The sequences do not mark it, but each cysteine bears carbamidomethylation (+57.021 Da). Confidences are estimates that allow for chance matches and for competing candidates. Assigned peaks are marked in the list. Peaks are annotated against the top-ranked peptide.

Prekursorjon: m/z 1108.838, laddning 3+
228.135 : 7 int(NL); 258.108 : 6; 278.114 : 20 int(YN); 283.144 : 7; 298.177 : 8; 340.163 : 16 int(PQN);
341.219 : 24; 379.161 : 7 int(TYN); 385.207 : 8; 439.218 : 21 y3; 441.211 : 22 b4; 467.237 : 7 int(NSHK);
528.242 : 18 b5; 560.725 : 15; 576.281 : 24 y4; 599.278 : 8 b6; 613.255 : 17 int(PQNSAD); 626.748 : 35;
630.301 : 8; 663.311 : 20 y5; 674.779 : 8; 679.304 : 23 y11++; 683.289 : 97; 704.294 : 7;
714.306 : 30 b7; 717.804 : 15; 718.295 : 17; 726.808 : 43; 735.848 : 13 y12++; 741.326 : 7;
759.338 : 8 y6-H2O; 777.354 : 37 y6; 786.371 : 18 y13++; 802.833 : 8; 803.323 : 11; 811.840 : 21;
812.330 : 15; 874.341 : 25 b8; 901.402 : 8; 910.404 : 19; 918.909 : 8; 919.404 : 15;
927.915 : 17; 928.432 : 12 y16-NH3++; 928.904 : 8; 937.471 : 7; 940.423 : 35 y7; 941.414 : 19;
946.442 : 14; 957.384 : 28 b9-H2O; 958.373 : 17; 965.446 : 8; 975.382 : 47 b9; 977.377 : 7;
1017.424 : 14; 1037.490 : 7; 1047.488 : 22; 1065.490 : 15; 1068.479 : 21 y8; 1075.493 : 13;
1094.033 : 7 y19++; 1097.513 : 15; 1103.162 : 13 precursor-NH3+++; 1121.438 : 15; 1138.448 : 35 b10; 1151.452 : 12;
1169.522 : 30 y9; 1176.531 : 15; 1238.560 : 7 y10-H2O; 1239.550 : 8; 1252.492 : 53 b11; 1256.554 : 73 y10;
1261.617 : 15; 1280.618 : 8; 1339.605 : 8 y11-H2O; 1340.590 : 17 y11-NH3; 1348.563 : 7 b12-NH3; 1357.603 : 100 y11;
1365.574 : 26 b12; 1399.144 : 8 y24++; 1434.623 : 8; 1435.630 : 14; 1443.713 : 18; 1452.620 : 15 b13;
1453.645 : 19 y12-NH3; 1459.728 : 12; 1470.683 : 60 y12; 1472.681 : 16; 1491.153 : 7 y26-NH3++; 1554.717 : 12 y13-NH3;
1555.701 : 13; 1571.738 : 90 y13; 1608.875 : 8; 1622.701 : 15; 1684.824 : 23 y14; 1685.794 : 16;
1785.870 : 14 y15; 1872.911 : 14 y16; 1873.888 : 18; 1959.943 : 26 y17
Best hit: TPQNSADCTYNLSSTLTLTSTQYNSHKEY (confidence 65%) or PTQNSADCTYNLSSTLTLTSTQYNSHKEY (confidence 30%)
These differ by one swap of neighbours.
Neutral mass: 3323.492 Da

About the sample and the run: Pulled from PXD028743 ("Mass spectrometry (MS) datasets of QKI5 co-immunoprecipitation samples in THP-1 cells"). The sample is from Homo sapiens. Sample conditions: strain: THP-1; material: nuclear lysate; treatment: anti-QKI5 immunoprecipitation. The proteins had been digested by trypsin. Measured on Q Exactive (HCD).